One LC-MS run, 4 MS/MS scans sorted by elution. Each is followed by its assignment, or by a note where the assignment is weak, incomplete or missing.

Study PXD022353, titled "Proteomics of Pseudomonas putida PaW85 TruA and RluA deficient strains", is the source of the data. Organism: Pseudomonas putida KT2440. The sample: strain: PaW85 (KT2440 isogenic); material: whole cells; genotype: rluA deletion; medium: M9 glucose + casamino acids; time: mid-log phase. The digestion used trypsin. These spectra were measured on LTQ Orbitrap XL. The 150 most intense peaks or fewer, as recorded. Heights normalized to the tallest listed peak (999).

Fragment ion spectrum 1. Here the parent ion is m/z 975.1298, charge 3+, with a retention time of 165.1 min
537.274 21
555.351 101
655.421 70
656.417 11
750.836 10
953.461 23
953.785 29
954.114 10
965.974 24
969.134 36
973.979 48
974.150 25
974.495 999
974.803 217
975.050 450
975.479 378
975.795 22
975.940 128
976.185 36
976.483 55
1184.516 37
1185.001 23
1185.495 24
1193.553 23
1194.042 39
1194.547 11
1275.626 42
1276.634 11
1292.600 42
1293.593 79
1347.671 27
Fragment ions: y5+ = 555.351 | y11+ = 1275.626 | y20++ = 1193.553 | b5+ = 537.274 | b13++ = 750.836 | b20++ = 1184.516 | precursor-CH4SO+++ = 953.461 | y11+ isotope = 1276.634
Leading candidate: IAQSHPM(ox)GYSQFHFGYWGEQPPTLK picked at isotope +1
P(correct): 60%
Observed mass: 2922.368 Da (M+1 peak)

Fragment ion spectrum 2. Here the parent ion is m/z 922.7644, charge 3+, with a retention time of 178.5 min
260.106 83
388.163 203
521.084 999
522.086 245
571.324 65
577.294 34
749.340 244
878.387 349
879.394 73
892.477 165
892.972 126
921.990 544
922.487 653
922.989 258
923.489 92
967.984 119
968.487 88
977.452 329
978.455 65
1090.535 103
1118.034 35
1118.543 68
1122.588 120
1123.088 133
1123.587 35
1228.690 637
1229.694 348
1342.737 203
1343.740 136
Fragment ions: y7+ = 577.294 | y9+ +GD = 749.340 | y10+ +E = 878.387 | y11+ +V = 977.452 | y12+ +L = 1090.535 | y19++ = 967.984 | y22++ +GQD = 1118.034 | y10+ isotope = 879.394 | y19++ isotope = 968.487 | y11+ isotope = 978.455 | y22++ isotope = 1118.543
Leading candidate: LADC(cam)AGQDPMRAELFLVEGDSAGGSAK picked at isotope +1
P(correct): 80%
Close rivals: LADC(cam)AGQ(deam)DPMRAELFLVEGDSAGGSAK - 5%
Observed mass: 2765.271 Da (M+1 peak)

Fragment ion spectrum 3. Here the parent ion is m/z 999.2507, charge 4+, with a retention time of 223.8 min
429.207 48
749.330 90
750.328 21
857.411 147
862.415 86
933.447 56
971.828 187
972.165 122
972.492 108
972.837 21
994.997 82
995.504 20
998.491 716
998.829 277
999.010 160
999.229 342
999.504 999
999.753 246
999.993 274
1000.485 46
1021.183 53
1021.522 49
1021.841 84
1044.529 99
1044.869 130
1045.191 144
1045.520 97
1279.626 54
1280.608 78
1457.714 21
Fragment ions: y6+ = 749.330 | y7+ +I = 862.415 | y8+ +A = 933.447 | y11+ +AEF = 1280.608 | y22++ = 1279.626 | y27+++ = 1021.183 | b26+++ = 971.828 | b28+++ +FA = 1044.529 | y6+ isotope = 750.328 | b26+++ isotope = 972.165 | b26+++ 2nd isotope = 972.492 | y27+++ isotope = 1021.522 | b28+++ isotope = 1044.869
Leading candidate: GFTLDRELGSFVLTHENIRVPETTAEFAINMSNQR picked at isotope +1
P(correct): 15%
Close rivals: GFTLDRELGSFVLTHEN(deam)IRVPETTAEFAINMSNQR - 15%; GFTLDR(cit)ELGSFVLTHENIRVPETTAEFAINMSNQR - 10%
Observed mass: 3992.974 Da (M+1 peak)

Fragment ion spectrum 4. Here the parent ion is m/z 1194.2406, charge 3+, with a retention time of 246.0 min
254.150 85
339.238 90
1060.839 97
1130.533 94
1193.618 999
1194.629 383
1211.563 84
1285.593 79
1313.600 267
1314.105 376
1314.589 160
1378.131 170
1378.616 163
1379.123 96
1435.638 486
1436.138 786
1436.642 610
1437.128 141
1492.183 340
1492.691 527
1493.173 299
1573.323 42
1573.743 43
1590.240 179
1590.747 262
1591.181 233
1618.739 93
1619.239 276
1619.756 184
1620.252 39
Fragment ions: y20++ = 1211.563 | y22++ +GF = 1313.600 | y23++ +E = 1378.131 | y24++ +D = 1435.638 | y25++ +I = 1492.183 | y27++ +PV = 1590.240 | y28++ +G = 1618.739 | int GPV = 254.150 | y22++ isotope = 1314.105 | y24++ isotope = 1436.138 | y24++ 2nd isotope = 1436.642 | y25++ isotope = 1492.691 | y27++ isotope = 1590.747 | y28++ isotope = 1619.239
Leading candidate: MVIGPVIDEGFYYDIAYERPFTPEDMAAIEK picked at isotope +1
P(correct): 60%
Observed mass: 3579.700 Da (M+1 peak)